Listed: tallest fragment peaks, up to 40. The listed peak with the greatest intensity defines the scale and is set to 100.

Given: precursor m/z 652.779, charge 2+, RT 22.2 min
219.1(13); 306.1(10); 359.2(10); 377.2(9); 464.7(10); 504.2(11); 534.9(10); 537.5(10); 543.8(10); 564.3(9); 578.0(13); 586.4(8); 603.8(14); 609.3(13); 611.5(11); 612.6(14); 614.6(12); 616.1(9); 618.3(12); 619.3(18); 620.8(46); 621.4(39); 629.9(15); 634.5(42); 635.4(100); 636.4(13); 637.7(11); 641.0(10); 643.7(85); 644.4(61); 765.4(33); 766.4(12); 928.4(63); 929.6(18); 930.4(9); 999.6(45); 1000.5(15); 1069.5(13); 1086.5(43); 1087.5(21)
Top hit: M(ox)ASAYNM(ox)EVEK
Confidence: high
Chemical formula: C53H85N13O21S2
Theoretical neutral mass: 1303.5424 Da
Bonds covered: 6 of 10
Protein match: Trigger factor (tig, Q180E9)
Location: 385-395
Order not shown by the fragments: M1-A2, N6-M7, V9-K11
Peak labels: 504.2 y4, 765.4 y6, 928.4 y7, 464.7 y7^2, 999.6 y8, 1086.5 y9, 543.8 y9^2, 219.1 b2, 306.1 b3, 377.2 b4, 930.4 b8, 1069.5 y9-NH3, 534.9 y9-H2O^2, 359.2 b4-H2O, 643.7 parent-H2O^2, 766.4 y6 iso1, 929.6 y7 iso1, 1000.5 y8 iso1, 1087.5 y9 iso1

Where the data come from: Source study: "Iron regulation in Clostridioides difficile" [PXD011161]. The biological source of the sample is Clostridioides difficile 050-P50-2011. Experimental condition: material: cells (cytoplasmic proteome); genotype: wild type; treatment: low iron; dose: 0.2 µM iron; time: exponential growth phase; medium: Clostridium difficile minimal medium (CDMM). Digestion of the proteins employed trypsin. How were the spectra acquired? On LTQ Orbitrap Elite, using CID. Fragment tolerance: 0.5 m/z.